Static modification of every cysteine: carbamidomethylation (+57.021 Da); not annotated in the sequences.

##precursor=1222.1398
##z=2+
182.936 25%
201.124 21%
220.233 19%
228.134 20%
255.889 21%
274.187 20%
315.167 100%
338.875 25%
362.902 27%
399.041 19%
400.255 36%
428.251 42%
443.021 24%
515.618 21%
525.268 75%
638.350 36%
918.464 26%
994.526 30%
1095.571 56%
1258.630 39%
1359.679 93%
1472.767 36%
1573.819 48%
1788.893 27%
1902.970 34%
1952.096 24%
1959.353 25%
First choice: SLNILNNTTLTYTNELIGSSFK - confident
Modified residues: none
Molecular formula: C108H175N27O37
Calculated mass: 2442.2642 Da
Error: +0.3 ppm
Taxon: Saccharomyces cerevisiae
Order not fixed by the main ion series: S1-L2, L5-N6, N7-T8, N14-L16, G18-K22
Peak assignments: 525.268 y5; 638.350 y6; 994.526 y9; 1095.571 y10; 1258.630 y11; 1359.679 y12; 1472.767 y13; 1573.819 y14; 1788.893 y16; 201.124 b2; 315.167 b3; 428.251 b4; 400.255 a4; 228.134 int(LN)

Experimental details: Taxon: Saccharomyces cerevisiae. Sample details: material: affinity pull-down eluate. The proteins underwent trypsin digestion. The peptides were measured on Orbitrap Fusion Lumos. These are deconvoluted peaks, so an ion of higher charge, the precursor included, can appear at its 1+ m/z.